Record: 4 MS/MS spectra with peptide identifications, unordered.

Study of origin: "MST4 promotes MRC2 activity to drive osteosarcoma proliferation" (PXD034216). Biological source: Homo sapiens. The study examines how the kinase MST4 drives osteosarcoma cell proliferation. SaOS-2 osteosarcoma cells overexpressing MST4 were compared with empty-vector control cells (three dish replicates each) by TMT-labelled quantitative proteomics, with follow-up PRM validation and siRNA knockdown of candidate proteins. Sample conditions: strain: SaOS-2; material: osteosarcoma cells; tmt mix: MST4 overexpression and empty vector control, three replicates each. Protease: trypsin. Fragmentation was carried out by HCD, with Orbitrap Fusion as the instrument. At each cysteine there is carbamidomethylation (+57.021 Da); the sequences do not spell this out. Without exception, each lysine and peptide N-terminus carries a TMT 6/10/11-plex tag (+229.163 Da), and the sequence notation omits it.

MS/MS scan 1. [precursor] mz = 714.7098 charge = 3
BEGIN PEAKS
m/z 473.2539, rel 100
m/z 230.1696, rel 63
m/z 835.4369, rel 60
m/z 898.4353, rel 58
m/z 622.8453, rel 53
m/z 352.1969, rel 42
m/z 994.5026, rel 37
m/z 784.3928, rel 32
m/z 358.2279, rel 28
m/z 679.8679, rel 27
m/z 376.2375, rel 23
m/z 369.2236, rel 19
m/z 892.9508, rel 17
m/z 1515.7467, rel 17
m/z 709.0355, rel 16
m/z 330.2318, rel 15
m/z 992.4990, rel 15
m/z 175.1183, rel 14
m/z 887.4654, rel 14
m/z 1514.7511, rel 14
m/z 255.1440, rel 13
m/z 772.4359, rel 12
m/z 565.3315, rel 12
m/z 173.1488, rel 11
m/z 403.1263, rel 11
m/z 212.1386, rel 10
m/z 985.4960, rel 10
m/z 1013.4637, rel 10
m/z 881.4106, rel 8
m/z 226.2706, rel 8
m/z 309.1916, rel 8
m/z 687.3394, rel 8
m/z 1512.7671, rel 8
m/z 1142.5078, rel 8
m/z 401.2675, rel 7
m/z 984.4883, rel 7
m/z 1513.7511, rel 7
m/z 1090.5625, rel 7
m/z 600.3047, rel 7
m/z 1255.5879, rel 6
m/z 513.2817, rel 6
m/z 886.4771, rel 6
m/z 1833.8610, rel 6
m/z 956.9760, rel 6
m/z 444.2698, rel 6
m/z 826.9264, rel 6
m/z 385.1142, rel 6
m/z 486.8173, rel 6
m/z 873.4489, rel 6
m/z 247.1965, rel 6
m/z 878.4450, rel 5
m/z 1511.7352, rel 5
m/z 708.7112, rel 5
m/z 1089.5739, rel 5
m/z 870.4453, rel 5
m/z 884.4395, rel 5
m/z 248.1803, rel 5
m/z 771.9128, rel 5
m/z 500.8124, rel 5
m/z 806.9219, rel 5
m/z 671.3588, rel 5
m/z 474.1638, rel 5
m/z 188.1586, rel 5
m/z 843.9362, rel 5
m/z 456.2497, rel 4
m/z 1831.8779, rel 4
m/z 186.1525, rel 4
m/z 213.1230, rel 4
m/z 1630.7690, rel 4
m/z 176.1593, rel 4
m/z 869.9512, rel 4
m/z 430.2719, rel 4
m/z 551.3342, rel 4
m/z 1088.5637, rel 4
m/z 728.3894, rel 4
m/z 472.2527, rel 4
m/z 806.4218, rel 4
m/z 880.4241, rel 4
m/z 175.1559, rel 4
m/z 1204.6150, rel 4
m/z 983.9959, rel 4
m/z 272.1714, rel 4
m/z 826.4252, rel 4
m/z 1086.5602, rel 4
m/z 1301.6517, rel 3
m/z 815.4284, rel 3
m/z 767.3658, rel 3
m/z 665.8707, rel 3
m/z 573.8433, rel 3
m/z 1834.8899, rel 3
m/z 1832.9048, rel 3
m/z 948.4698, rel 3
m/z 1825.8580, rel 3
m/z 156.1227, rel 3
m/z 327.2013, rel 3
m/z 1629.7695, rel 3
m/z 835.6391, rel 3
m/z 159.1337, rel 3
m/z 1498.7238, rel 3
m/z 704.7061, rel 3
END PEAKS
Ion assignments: y1 +R (175.1183), y2 +P (272.1714), y3 +P (369.2236), y4 +S (456.2497), y5 +G (513.2817), y6 +S (600.3047), y7 +S (687.3394), y8 +P (784.3928), y9 +N (898.4353), y10 +D (1013.4637), y11 +E (1142.5078), y12 +L (1255.5879), y13(2+) +K (806.9219), y14(2+) +G (835.4369), y15(2+) +N[Deamidated] (892.9508), b1 +Q (358.2279), b2 +N[Deamidated] (473.2539), b4(2+) +GK (444.2698), b5(2+) +L (500.8124), b6(2+) +E (565.3315), b7(2+) +D (622.8453), b8(2+) +N (679.8679), b9(2+) +P (728.3894), b10(2+) +S (771.9128), b11(2+) +S (815.4284), b12(2+) +G (843.9362), y2-NH3 (255.1440), y3-NH3 (352.1969), y8-NH3 (767.3658), y9-H2O (880.4241), y9-NH3 (881.4106), y14-H2O(2+) (826.4252), y14-NH3(2+) (826.9264), y15-NH3(2+) (884.4395), b8-NH3(2+) (671.3588), b11-H2O(2+) (806.4218), b13-H2O(2+) (878.4450), a1 (330.2318), parent-H2O(3+) (708.7112), parent-NH3(3+) (709.0355), intact tag (230.1696)
Hits:
1. QN[Deamidated]GKLEDNPSSGSPPR (99%)

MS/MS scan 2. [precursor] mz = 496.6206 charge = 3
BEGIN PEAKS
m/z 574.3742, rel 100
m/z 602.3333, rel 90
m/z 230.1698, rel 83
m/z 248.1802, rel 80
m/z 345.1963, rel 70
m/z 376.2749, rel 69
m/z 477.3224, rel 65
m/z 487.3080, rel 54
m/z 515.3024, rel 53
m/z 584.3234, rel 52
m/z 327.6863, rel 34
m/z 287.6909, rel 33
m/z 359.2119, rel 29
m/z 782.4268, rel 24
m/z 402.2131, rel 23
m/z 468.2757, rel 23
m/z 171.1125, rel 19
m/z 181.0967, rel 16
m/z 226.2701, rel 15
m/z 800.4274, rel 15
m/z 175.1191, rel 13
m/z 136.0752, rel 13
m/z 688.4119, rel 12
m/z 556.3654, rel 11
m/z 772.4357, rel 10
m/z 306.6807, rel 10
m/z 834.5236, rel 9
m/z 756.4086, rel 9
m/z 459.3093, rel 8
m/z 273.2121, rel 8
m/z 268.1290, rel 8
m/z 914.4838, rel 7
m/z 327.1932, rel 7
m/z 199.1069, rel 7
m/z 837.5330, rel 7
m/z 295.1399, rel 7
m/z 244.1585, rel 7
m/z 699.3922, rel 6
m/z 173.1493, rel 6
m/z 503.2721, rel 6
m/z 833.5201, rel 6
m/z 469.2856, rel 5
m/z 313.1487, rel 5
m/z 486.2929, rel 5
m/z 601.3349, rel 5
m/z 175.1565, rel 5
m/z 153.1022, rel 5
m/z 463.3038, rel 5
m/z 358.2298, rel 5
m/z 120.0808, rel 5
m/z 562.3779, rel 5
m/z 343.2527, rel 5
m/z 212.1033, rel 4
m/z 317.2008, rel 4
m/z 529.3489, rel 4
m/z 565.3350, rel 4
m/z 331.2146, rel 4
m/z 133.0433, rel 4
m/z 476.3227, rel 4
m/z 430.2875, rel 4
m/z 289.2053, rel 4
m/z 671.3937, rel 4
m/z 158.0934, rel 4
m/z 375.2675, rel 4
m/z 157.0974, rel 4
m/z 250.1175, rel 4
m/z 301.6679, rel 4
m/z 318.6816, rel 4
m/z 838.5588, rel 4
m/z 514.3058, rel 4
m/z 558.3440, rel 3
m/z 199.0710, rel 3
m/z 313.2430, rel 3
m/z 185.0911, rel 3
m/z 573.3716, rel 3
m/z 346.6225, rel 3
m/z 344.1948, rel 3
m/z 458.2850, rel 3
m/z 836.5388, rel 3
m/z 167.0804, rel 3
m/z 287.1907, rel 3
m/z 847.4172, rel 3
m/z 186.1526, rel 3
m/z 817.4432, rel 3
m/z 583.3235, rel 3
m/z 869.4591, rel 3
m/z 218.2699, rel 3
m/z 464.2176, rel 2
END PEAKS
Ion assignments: y1 +K (376.2749), y2 +T (477.3224), y3 +P (574.3742), y3(2+) (287.6909), y4 +N (688.4119), b1 +N[Deamidated] (345.1963), b2 +G (402.2131), b3 +I (515.3024), b4 +S (602.3333), b5 +P (699.3922), b6 +T (800.4274), b7 +N (914.4838), y2-H2O (459.3093), y3-H2O (556.3654), y4-NH3 (671.3937), y5-NH3 (772.4357), b4-H2O (584.3234), b6-H2O (782.4268), a1 (317.2008), a3 (487.3080), internal SP-CO (157.0974), internal SP-H2O (167.0804), internal GI (171.1125), internal PT-H2O (181.0967), internal SP (185.0911), internal PT (199.1069), internal NP (212.1033), internal PTN-H2O (295.1399), internal PTN (313.1487), intact tag (230.1698)
Hits:
1. N[Deamidated]GISPTNPTK (99%)

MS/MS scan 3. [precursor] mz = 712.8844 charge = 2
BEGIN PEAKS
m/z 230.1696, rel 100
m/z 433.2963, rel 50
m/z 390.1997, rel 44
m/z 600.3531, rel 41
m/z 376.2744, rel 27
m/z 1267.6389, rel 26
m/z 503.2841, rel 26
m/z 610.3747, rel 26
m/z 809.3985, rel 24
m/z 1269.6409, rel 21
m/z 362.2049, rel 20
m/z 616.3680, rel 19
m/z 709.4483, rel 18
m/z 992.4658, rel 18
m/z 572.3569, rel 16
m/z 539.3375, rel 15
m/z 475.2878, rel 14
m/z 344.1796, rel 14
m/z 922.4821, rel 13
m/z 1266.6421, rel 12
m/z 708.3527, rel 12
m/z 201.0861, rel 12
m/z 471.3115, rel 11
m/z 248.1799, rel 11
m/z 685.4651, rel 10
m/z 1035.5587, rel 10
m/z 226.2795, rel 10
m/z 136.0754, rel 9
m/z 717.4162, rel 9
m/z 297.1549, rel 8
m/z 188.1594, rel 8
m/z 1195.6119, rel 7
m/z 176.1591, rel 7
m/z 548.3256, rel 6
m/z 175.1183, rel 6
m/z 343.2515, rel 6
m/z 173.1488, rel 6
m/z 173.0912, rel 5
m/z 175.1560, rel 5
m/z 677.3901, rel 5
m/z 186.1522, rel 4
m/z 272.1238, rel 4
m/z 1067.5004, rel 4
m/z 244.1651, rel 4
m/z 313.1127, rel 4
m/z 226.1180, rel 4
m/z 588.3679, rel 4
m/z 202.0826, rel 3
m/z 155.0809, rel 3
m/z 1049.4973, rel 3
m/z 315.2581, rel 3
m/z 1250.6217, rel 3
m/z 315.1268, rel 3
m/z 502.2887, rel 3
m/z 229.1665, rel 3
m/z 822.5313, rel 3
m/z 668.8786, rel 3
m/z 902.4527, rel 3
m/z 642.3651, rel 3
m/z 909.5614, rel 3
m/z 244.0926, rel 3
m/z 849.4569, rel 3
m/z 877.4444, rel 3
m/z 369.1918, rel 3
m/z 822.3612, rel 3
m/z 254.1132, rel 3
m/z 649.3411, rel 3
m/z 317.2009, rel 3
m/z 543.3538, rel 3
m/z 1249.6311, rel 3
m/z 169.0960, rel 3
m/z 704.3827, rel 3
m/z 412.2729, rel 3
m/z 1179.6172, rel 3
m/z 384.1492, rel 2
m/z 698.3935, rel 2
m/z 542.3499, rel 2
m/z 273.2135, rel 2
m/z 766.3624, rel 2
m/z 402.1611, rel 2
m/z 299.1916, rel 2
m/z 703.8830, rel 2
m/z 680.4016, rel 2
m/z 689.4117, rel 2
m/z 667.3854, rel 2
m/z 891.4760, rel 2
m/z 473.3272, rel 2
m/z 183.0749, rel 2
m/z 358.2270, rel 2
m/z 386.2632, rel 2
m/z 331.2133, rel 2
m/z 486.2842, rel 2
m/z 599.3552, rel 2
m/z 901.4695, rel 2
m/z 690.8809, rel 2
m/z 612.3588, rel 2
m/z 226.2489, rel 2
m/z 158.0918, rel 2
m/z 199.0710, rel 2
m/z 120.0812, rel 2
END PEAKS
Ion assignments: y1 +K (376.2744), y2 +G (433.2963), y3 +D (548.3256), y4 +C (708.3527), y5 +T (809.3985), y6 +I (922.4821), y7 +I (1035.5587), b1 +C (390.1997), b2 +I (503.2841), b3 +I (616.3680), b4 +T (717.4162), b5 +C (877.4444), b6 +D (992.4658), b7 +G (1049.4973), a1 (362.2049), a2 (475.2878), a3 (588.3679), parent-H2O(2+) (703.8830), intact tag (230.1696), parent-H2O(2+) iso1 (704.3827)
Hits:
1. CIITCDGK (99%)

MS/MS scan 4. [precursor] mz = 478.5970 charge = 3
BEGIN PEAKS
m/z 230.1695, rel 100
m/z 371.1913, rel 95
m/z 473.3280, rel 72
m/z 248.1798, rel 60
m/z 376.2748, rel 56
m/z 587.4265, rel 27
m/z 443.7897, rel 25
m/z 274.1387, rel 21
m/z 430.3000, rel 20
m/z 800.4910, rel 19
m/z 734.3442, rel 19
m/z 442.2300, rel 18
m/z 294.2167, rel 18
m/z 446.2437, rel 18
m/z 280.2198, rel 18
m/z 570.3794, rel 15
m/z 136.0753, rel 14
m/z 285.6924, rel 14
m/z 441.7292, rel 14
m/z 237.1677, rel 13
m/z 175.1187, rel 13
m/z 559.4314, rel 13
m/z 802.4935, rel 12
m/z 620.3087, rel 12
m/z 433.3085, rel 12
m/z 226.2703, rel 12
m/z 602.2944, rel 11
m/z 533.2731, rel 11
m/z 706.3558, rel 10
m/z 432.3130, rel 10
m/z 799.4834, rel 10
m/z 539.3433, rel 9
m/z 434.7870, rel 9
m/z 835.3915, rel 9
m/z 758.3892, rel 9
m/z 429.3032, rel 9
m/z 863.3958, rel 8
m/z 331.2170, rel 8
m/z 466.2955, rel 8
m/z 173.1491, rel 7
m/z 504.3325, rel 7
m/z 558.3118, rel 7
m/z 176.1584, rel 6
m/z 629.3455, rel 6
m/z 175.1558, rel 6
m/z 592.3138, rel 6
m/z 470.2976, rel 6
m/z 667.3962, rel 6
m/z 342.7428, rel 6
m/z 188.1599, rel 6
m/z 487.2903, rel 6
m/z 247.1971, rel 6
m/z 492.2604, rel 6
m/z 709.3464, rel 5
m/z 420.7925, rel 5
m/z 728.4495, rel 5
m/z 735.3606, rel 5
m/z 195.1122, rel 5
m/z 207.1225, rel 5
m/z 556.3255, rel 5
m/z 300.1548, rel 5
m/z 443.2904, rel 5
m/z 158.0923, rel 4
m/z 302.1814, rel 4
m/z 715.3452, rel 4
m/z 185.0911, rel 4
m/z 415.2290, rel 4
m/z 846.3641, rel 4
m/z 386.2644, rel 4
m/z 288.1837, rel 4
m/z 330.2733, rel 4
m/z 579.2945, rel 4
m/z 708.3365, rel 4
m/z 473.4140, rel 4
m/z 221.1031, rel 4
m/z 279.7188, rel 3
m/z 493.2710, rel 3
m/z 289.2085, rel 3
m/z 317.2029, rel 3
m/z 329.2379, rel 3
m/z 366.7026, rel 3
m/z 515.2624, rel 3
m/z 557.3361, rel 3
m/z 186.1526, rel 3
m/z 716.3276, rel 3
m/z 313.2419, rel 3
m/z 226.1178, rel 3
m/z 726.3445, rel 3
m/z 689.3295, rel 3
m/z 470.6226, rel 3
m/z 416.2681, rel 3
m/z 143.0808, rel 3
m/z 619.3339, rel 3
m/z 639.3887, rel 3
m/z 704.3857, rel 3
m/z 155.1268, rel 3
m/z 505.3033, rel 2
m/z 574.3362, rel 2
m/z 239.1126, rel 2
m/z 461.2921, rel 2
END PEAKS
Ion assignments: y1 +K (376.2748), y2 +P (473.3280), y2(2+) (237.1677), y3 +P (570.3794), y3(2+) (285.6924), b1 +T (331.2170), b2 +D (446.2437), b3 +S (533.2731), b4 +S (620.3087), b5 +N (734.3442), b6 +E (863.3958), b3-H2O (515.2624), b4-H2O (602.2944), b6-NH3 (846.3641), a4 (592.3138), a5 (706.3558), a6 (835.3915), intact tag (230.1695)
Hits:
1. TDSSNEPPK picked at isotope +1 (99%)